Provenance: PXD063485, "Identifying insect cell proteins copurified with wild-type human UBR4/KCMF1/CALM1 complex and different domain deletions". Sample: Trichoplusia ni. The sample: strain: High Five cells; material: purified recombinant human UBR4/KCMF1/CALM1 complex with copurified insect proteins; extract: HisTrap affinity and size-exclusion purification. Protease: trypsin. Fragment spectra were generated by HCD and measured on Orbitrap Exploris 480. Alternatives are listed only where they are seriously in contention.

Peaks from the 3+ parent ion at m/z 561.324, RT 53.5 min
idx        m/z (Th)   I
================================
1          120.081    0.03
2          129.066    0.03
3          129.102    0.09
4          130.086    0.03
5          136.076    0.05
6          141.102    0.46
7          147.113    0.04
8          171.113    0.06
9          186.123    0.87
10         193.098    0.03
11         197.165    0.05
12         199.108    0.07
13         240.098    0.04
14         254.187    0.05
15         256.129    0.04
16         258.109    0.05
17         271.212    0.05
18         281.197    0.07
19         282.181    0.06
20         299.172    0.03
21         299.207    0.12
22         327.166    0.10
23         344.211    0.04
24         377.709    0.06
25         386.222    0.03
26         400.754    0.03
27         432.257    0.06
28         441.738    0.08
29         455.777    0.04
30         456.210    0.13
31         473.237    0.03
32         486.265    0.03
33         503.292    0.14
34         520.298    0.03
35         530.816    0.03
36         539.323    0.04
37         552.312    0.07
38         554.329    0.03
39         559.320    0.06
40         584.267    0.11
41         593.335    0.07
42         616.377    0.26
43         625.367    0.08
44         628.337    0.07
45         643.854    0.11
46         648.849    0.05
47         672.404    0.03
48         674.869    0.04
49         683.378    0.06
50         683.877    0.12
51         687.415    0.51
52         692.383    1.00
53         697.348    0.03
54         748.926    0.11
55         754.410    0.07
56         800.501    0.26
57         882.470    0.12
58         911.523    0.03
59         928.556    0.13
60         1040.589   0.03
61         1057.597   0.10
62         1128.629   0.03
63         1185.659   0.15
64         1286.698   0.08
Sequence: (cam)-KLPTGAEQLALAREK
Match confidence: 75%
Lower-ranked matches: K(cam)LPTGAEQLALAREK [15%]
Positional isomers that this scan does not fully resolve.
Protein match: Zinc finger SWIM domain-containing protein 8-like (LOC113500792, A0A7E5WA18)
Position in protein: 676-690
Protein's organism: Trichoplusia ni
Peak annotations (first sequence): 129.07 = internal GA | 129.10 = y1-H2O | 130.09 = y1-NH3 | 141.10 = b2-H2O 2+ | 147.11 = y1 | 171.11 = internal PT-CO | 186.12 = b1 | 199.11 = internal PT | 240.10 = internal EQ-H2O | 256.13 = internal PTG | 258.11 = internal EQ | 271.21 = a2 | 281.20 = b2-H2O | 282.18 = b2-NH3 | 299.21 = b2 | 327.17 = internal PTGA | 344.21 = y6 2+ | 377.71 = b7 2+ | 400.75 = y7 2+ | 432.26 = y3 | 441.74 = b8 2+ | 455.78 = y8-H2O 2+ | 456.21 = internal PTGAE | 486.27 = y4-NH3 | 503.29 = y4 | 520.30 = y9-H2O 2+ | 554.33 = b5 | 584.27 = internal PTGAEQ | 593.34 = y11 2+ | 616.38 = y5 | 625.37 = b6 | 643.85 = y12 2+ | 683.38 = y13-H2O 2+ | 683.88 = y13-NH3 2+ | 687.42 = y6 | 692.38 = y13 2+ | 748.93 = y14 2+ | 754.41 = b7 | 800.50 = y7 | 882.47 = b8 | 911.52 = y8-NH3 | 928.56 = y8 | 1057.60 = y9 | 1128.63 = y10 | 1185.66 = y11 | 1286.70 = y12